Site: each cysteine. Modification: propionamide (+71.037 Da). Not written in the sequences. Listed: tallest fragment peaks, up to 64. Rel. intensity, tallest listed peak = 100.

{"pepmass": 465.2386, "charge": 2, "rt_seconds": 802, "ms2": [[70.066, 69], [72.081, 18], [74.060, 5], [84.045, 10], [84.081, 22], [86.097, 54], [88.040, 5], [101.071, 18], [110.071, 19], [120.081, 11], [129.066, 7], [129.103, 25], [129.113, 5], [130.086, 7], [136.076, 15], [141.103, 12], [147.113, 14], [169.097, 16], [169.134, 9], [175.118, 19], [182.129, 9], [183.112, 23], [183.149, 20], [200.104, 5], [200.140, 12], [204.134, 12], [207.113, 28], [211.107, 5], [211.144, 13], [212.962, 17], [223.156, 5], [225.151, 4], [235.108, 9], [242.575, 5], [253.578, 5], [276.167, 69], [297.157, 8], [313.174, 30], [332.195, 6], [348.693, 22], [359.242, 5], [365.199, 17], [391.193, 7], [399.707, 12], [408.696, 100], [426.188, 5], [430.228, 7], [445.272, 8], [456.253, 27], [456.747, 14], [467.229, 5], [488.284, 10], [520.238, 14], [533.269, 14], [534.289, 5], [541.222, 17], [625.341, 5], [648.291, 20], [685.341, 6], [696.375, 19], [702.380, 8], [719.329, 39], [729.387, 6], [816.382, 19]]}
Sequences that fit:
* LPAQEDTR: 99%
Modified residues: none
Mass error: +1.3 ppm
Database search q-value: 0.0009
Source protein: Coiled-coil domain-containing protein 22 (CCDC22, Q1RMI8)
Neutral mass: 928.463 Da
Stretches of unproven order: none
Peak identities:
408.696 y7 2+
70.066 P immonium
276.167 y2
86.097 L/I immonium
719.329 y6
648.291 y5
183.149 a2
175.118 y1
816.382 y7
101.071 Q immonium
541.222 internal PAQED
169.097 internal PA
520.238 y4
211.144 b2
141.103 internal PA-CO
84.045 E-H2O immonium
297.157 internal PAQ
391.193 y3
88.040 D immonium
129.113 R immonium
74.060 T immonium
200.104 internal AQ
Likely interfering peptide: AYAHELAR (2+), giving b2 235.108, y3 359.242, y4 488.284, y5 625.341, y6 696.375

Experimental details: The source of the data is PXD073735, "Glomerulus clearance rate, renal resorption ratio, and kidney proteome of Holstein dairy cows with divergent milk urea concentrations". Organism: Bos taurus. The sample: strain: German Holstein; material: kidney cortex and medulla; medium: total mixed ration, 15% crude protein. The peptides result from digestion with trypsin. Which instrument? Q Exactive HF.